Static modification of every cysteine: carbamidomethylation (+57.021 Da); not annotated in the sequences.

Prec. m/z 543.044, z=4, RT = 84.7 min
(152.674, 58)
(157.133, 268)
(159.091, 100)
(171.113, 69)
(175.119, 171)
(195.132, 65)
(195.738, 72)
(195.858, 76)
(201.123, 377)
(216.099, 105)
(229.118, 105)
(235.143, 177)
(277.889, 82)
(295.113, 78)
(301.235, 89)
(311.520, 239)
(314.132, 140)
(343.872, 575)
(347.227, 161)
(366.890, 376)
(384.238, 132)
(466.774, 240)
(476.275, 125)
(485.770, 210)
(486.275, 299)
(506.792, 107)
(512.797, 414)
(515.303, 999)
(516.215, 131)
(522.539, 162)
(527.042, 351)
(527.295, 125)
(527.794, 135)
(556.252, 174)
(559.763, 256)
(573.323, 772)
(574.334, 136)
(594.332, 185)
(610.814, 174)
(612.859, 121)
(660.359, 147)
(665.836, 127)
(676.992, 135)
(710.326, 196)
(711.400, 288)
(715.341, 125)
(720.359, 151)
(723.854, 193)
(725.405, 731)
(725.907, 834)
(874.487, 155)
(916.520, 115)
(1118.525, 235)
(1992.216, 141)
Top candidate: VYFRLPRPPPPEM[Oxidation]PESLK - fairly high
Modifications: oxidation on M13; Chemical formula: C101H157N25O26S; Calculated monoisotopic mass: 2168.1452 Da; Share of listed intensity explained: 47%; Bond coverage: 6 of 17; From protein: Solute carrier family 25 member 3 (Slc25a3, Q8VEM8); Taxon: Mus musculus; Precursor neutral mass: 2168.147 Da; Residues whose order the peaks leave open: V1-R7, P9-E12, S16-K18
Peak assignments:
- 347.227: y3
- 476.275: y4
- 573.323: y5
- 720.359: y6
- 466.774: b7²⁺
- 311.520: b7³⁺
- 515.303: b8²⁺
- 343.872: b8³⁺
- 725.405: b12²⁺
- 506.792: b8-NH3²⁺
- 235.143: a2
- 527.042: precursor-CH4SO⁴⁺
- 314.132: int PES
- 527.295: precursor-CH4SO⁴⁺+i
- 725.907: b12²⁺+i

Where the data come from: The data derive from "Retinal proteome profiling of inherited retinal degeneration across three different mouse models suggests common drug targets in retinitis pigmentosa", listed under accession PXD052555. organism=Mus musculus. Frozen retinas ground in liquid nitrogen, lysed in SDC buffer, reduced with TCEP, alkylated with chloroacetamide, digested with Lys-C and trypsin, desalted on C18; label-free DDA LC-MS/MS on Q Exactive, MaxQuant/MaxLFQ quantification. Experimental condition: material: retina; genotype: Pde6b rd10 homozygous; health: retinitis pigmentosa model; time: postnatal day 38; setting: dark rearing to postnatal day 28, then cyclic light rearing for 9 days; sex: female. Proteins were proteolysed with trypsin. The measurements used Q Exactive as the mass spectrometer and HCD for fragmentation.